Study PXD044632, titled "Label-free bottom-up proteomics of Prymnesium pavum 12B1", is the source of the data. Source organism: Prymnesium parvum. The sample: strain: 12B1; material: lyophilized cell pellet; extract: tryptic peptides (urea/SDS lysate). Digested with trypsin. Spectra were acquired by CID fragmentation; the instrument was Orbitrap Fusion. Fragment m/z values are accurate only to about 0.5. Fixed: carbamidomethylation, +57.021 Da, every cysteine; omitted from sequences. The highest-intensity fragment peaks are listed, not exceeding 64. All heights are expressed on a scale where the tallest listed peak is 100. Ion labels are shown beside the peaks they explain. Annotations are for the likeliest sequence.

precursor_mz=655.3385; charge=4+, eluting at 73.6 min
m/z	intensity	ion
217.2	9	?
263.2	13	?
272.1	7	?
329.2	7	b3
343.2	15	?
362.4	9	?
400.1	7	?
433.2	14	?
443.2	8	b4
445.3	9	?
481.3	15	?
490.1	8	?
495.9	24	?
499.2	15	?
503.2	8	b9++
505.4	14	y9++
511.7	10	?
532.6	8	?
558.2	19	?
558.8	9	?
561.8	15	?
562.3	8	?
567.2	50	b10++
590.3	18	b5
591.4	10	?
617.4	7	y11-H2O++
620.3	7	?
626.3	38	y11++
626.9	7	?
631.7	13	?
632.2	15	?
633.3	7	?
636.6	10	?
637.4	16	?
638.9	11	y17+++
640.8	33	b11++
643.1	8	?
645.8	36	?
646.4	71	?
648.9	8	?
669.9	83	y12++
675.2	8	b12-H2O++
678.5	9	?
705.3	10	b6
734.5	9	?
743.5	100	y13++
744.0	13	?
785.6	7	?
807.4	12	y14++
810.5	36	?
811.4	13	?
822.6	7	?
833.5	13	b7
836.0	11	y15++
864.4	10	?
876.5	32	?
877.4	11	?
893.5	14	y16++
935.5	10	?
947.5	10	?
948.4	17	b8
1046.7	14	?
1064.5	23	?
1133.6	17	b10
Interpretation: KVTNFDQDGQFSELPQTTKPPLK
Chance of being right: 99%
Modified residues: none; Molecular formula: C117H184N30O38; Monoisotopic mass: 2617.3388 Da; Mass error: -5.3 ppm; Intensity explained: 43%; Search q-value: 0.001; Protein: Uncharacterized protein (AB1Y20_000171, A0AB34K4P5); Location: 30-52; Protein's organism: Prymnesium parvum; Measured neutral mass: 2617.325 Da; Specificity: one end was not made by the enzyme; Order taken from the database: K1-T3, E13-L14, P15-K23